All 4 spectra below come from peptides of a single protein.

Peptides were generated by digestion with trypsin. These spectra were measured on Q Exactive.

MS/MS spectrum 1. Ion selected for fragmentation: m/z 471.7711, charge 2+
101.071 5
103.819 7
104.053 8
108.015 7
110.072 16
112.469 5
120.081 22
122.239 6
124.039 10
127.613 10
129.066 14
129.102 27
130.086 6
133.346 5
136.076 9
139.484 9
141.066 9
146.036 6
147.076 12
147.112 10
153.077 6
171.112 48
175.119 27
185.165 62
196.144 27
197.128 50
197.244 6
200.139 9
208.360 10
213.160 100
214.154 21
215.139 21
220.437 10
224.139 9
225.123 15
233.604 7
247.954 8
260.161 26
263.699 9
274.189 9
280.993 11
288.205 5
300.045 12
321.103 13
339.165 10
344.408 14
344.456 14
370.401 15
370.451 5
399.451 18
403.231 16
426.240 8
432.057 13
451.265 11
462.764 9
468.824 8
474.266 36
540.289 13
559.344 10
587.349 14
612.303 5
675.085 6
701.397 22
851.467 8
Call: QINIAEVR, confident
Ions assigned:
474.266,y4
175.119,y1
701.397,y6
214.154,a2
403.231,y3
225.123,b2-NH3
587.349,y5
451.265,b4-H2O
339.165,b3-NH3
462.764,prec-H2O++
224.139,b2-H2O
274.189,y2
101.071,a1

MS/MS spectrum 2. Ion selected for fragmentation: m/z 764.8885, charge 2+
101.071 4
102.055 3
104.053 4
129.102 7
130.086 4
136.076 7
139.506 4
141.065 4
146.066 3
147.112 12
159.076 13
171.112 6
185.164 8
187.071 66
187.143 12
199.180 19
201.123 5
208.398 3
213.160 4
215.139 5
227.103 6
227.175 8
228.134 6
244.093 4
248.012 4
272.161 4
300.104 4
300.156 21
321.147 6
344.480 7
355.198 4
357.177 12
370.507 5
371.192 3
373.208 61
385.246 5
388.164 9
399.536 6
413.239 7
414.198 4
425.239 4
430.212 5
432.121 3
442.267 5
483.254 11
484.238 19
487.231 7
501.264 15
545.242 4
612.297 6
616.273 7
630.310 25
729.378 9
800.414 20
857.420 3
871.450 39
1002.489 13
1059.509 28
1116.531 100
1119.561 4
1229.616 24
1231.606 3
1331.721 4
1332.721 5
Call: GEILGGMAAVEQPEK, confident
Ions assigned:
1116.531,y11
187.071,b2
373.208,y3
871.450,y8
1059.509,y10
630.310,y5
1229.616,y12
300.156,b3
800.414,y7
484.238,y4-NH3
199.180,IL-CO internal
501.264,y4
159.076,a2
1002.489,y9
147.112,y1
357.177,VEQ internal
483.254,y4-H2O
729.378,y6
227.175,IL internal
413.239,b4
129.102,y1-H2O
171.112,LG internal
612.297,y5-H2O
228.134,LGG internal
227.103,PE internal
385.246,a4
130.086,y1-NH3
272.161,a3
101.071,imm. Q
104.053,imm. M
355.198,y3-H2O
102.055,imm. E
371.192,AAVE internal

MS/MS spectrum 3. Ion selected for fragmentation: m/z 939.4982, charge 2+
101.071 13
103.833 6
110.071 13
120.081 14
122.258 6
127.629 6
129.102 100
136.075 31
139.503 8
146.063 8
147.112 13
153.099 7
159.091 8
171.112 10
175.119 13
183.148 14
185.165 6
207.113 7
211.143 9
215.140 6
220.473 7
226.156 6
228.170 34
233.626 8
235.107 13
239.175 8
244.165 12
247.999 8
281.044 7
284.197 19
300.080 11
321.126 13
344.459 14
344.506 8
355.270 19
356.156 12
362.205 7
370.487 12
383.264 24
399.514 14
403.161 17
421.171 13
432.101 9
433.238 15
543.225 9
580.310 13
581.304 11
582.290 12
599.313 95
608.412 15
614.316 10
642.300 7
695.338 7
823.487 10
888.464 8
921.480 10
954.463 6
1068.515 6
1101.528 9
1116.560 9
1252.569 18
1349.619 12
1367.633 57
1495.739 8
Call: LGIVKPW[Oxidation]NSTWFANTK, fairly confident
Ions assigned:
129.102,y1-H2O
1367.633,y11
383.264,b4
284.197,b3
355.270,a4
1252.569,y10-H2O
608.412,b6
433.238,y4
120.081,imm. F
147.112,y1
580.310,y5
1349.619,y11-H2O
171.112,b2
1495.739,y12
159.091,imm. W
362.205,y3
954.463,y8
1068.515,y9

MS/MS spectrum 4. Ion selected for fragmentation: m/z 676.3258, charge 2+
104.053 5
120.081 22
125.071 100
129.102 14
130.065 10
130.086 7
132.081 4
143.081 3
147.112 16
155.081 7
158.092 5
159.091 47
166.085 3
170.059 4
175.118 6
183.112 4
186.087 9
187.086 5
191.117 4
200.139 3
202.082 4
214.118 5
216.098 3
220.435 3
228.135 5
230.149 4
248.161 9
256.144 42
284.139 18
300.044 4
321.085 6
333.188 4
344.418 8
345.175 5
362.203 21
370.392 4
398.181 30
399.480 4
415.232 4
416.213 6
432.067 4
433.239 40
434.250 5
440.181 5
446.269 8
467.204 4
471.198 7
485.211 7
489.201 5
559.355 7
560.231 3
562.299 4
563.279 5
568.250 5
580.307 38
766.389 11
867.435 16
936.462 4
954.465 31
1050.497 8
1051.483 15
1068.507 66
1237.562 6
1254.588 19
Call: PWNSTWFANTK, confident
Ions assigned:
1068.507,y9
159.091,imm. W
256.144,a2
433.239,y4
580.307,y5
954.465,y8
398.181,b3
120.081,imm. F
362.203,y3
1254.588,y10
284.139,b2
147.112,y1
867.435,y7
1051.483,y9-NH3
129.102,y1-H2O
766.389,y6
186.087,AN internal
248.161,y2
1050.497,y9-H2O
485.211,b4
130.086,y1-NH3
1237.562,y10-NH3
416.213,y4-NH3
158.092,AN-CO internal
568.250,b5-H2O
563.279,y5-NH3
345.175,y3-NH3
467.204,b4-H2O
936.462,y8-H2O
230.149,y2-H2O
202.082,NS internal
415.232,y4-H2O
562.299,y5-H2O
216.098,NT internal

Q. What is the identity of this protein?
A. Small ribosomal subunit protein uS3 (rpsC, P0A7V5, Escherichia coli).

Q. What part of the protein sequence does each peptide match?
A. LGIVKPWNSTWFANTK (12-27), PWNSTWFANTK (17-27), QINIAEVR (100-107), GEILGGMAAVEQPEK (205-219).

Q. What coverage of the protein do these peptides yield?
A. 39/233 residues (17%).